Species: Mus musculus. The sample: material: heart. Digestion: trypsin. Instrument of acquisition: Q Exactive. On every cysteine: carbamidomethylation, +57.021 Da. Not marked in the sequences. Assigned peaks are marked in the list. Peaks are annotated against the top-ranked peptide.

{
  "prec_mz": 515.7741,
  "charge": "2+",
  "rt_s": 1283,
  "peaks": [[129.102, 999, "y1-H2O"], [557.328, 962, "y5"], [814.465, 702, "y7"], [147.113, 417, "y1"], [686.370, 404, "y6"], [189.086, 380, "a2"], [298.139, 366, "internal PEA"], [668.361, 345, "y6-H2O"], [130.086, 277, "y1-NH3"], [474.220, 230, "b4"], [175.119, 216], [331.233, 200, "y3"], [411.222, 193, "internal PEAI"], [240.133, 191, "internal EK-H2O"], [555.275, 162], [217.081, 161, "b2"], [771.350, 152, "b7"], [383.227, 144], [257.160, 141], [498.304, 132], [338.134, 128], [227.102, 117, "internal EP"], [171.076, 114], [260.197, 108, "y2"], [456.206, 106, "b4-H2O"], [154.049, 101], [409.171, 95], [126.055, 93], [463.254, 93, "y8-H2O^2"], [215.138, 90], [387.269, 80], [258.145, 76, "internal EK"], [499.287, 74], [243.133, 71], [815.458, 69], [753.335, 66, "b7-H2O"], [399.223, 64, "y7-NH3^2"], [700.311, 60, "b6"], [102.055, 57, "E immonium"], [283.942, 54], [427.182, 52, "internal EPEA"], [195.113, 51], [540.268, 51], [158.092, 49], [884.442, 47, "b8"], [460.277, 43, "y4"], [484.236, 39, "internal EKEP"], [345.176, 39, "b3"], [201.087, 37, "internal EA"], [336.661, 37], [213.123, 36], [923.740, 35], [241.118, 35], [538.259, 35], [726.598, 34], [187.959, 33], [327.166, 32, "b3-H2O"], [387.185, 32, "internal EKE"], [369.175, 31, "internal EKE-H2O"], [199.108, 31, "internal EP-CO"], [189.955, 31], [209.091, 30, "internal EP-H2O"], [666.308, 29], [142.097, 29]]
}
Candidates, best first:
  SEKEPEAIK | confident, 99%
Molecular formula: C44H75N11O17
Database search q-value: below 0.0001
Protein: Titin (Ttn, A2ASS6)
Observed mass: 1029.534 Da
Stretches of unproven order: S1-E2